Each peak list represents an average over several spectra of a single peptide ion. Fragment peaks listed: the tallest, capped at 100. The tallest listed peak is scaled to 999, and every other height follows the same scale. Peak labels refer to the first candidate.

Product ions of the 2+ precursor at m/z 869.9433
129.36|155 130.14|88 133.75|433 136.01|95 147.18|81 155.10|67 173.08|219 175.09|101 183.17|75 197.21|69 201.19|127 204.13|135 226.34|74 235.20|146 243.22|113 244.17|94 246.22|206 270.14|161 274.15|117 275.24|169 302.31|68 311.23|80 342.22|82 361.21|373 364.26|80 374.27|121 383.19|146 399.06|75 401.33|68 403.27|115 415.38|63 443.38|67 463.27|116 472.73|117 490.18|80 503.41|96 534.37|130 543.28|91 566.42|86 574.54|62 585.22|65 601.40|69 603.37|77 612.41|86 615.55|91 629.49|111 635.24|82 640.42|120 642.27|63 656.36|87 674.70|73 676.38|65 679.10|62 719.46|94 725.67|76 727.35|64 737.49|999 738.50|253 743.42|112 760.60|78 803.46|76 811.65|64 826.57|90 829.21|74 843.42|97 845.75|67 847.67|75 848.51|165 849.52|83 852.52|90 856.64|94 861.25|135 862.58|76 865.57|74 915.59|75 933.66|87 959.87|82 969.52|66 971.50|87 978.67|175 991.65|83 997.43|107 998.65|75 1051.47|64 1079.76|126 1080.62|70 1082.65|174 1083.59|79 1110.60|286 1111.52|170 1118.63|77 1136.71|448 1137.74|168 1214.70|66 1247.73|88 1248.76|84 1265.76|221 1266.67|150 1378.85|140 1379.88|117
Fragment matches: y1 +K (147.18), y2 +G (204.13), y3 +A (275.24), y4 +V (374.27), y5 +E (503.41), y6 +H (640.42), y7 +P (737.49), y8 +Q (865.57), y9 +L (978.67), y10 +T (1079.76), y11 +G (1136.71), y12 +E (1265.76), y13 +L (1378.85), y15^2+ +LC(cam) (826.57), b2 +SL (201.19), b3 +C(cam) (361.21), b5 +LE (603.37), y7-H2O (719.46), y8-H2O (847.67), y8-NH3 (848.51), y11-H2O (1118.63), y12-H2O (1247.73), b2-H2O (183.17), b5-H2O (585.22), b6-H2O (642.27), b7-H2O (743.42), b10-NH3 (1082.65), parent-H2O^2+ (861.25), y7 iso1 (738.50), y8-NH3 iso1 (849.52), y10 iso1 (1080.62), b10-NH3 iso1 (1083.59), y11 iso1 (1137.74), y12 iso1 (1266.67), y13 iso1 (1379.88)
Likeliest peptide: SLC(cam)LEGTLQPHEVAGK
Confidence in the match: almost certain
Modifications: carbamidomethylation on C3
Chemical formula: C74H123N21O25S
Matched intensity: 46%
Cleavages seen: 15 of 15

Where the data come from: Sampled organism(s): Zea mays. Ion dissociation was performed by HCD. Low-resolution MS/MS; allow 0.5 m/z on fragment masses.